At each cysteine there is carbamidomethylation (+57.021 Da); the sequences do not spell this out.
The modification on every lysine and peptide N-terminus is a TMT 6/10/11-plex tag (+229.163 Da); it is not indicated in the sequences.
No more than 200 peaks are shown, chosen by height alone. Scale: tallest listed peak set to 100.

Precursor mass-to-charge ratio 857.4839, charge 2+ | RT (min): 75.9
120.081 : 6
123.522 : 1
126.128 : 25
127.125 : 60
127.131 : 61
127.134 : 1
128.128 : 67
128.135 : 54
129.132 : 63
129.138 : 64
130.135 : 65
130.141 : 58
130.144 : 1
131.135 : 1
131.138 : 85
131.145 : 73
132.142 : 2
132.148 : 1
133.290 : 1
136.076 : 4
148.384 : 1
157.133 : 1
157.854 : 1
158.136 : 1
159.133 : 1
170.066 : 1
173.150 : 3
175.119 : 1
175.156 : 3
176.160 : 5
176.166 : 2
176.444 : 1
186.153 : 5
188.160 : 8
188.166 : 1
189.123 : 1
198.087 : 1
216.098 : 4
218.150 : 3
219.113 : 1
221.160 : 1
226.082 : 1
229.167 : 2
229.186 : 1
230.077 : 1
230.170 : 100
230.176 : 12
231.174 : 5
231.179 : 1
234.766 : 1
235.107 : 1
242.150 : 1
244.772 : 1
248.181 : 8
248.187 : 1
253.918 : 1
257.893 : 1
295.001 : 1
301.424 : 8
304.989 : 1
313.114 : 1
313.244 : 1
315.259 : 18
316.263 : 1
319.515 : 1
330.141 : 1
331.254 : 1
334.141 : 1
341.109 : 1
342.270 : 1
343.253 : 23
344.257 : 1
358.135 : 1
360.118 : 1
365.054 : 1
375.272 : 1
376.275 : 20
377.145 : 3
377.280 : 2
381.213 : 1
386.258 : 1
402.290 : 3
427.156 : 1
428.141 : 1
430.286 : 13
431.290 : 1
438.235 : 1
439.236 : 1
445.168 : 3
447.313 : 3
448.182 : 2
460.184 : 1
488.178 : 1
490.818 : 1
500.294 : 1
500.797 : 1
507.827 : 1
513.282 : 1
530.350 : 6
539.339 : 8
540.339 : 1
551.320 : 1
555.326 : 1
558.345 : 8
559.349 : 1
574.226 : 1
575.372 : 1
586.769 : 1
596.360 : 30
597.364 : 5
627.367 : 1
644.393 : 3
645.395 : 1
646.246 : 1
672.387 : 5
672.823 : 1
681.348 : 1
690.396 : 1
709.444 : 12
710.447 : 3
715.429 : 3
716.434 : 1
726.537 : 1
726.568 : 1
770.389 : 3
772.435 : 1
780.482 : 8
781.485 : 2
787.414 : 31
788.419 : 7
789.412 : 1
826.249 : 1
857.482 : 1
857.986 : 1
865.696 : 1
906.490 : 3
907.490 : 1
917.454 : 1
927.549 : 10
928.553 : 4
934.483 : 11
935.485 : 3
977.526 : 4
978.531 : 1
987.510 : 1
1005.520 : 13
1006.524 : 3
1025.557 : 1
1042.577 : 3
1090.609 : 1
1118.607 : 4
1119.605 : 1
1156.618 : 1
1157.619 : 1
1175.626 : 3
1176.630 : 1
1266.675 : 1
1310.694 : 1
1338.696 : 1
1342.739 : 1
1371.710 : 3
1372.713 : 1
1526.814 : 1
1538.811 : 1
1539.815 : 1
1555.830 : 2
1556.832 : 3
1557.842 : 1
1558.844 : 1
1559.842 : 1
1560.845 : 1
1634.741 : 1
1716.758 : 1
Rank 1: LSQNN[+0.9840]FALGYK (99%)
Modified residues: deamidation on N5
Formula: C73[13C]8H126N16[15N]2O22
Calculated mass: 1712.9503 Da
Intensity explained: 90%
Bonds covered: 10 of 10
Source protein: Non-selective voltage-gated ion channel VDAC3 (Vdac3, Q60931)
Species: Mus musculus
Measured neutral mass: 1712.953 Da
Order not fixed by the main ion series: none
Ion assignments: imm. F = 120.081, tag reporter = 126.128, tag reporter = 127.125, tag reporter = 127.131, tag reporter = 127.134, tag reporter = 128.128, tag reporter = 128.135, tag reporter = 129.132, tag reporter = 129.138, tag reporter = 130.135, tag reporter = 130.141, tag reporter = 130.144, tag reporter = 131.135, tag reporter = 131.138, tag reporter = 131.145, tag reporter isotope = 132.142, tag reporter isotope = 132.148, imm. Y = 136.076, internal SQ-H2O = 198.087, internal SQ = 216.098, internal FA = 219.113, internal NN[+0.9840] = 230.077, cleaved tag = 230.170, cleaved tag isotope = 231.174, internal ALG = 242.150, a1 = 315.259, a1 isotope = 316.263, internal SQN = 330.141, internal N[+0.9840]FA = 334.141, b1 = 343.253, b1 isotope = 344.257, internal QNN[+0.9840] = 358.135, y1 = 376.275, internal NN[+0.9840]F = 377.145, y1 isotope = 377.280, a2 = 402.290, b2 = 430.286, b2 isotope = 431.290, internal SQNN[+0.9840] = 445.168, internal NN[+0.9840]FA = 448.182, y7-NH3²⁺ = 513.282, a3 = 530.350, y2 = 539.339, y2 isotope = 540.339, b3 = 558.345, b3 isotope = 559.349, y3 = 596.360, y3 isotope = 597.364, a4 = 644.393, a4 isotope = 645.395, b4 = 672.387, y4 = 709.444, y4 isotope = 710.447, b5-NH3 = 770.389, y5 = 780.482, y5 isotope = 781.485, b5 = 787.414, b5 isotope = 788.419, precursor²⁺ = 857.482, precursor²⁺ isotope = 857.986, a6 = 906.490, a6 isotope = 907.490, b6-NH3 = 917.454, y6 = 927.549, y6 isotope = 928.553, b6 = 934.483, b6 isotope = 935.485, a7 = 977.526, a7 isotope = 978.531, b7-H2O = 987.510, b7 = 1005.520, b7 isotope = 1006.524, y7-NH3 = 1025.557, y7 = 1042.577, a8 = 1090.609, b8 = 1118.607, b8 isotope = 1119.605, y8 = 1156.618, y8 isotope = 1157.619, b9 = 1175.626, b9 isotope = 1176.630, a10 = 1310.694, b10 = 1338.696, y10 = 1371.710, y10 isotope = 1372.713

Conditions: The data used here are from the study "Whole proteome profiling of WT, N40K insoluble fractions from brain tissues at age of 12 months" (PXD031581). Source species: Mus musculus. Sample conditions: run type: fraction series; material: hippocampus; time: 12 months of age; extract: RIPA-insoluble fraction (8 M urea, 2% SDS); tmt mix: wild type and N40K transgenic; fraction: 28. The digestion used trypsin. Instrument used: Q Exactive HF. Fragmentation used: HCD.